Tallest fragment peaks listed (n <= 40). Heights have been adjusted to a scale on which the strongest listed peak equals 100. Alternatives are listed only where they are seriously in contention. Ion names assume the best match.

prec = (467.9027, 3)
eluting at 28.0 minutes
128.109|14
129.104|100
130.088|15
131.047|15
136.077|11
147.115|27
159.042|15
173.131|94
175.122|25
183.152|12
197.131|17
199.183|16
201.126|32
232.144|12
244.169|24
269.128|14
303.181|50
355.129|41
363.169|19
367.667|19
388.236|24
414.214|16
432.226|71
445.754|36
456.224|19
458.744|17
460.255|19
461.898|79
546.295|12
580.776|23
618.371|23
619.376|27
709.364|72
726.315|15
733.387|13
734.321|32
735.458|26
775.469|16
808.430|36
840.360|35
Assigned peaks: y1 +R = 175.122, y2 +G = 232.144, y3 +A = 303.181, y4 +E = 432.226, y10²⁺ = 580.776, y4-H2O = 414.214, b6-NH3 = 726.315, b6-H2O²⁺ = 363.169, b7-NH3 = 840.360, precursor-H2O³⁺ = 461.898
Best match: QLDRDDNIEAGR [90%]
Modifications: none; Molecular formula: C55H92N20O23; Error: +15.6 ppm; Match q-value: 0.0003; Neutral mass: 1400.686 Da

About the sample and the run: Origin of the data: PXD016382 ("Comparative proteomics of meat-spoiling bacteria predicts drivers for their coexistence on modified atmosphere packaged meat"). Sample conditions: material: bacterial cells; medium: meat simulation medium; time: exponential growth phase. Protease for the digest: trypsin. MS2 spectra: HCD, acquired on Q Exactive HF-X.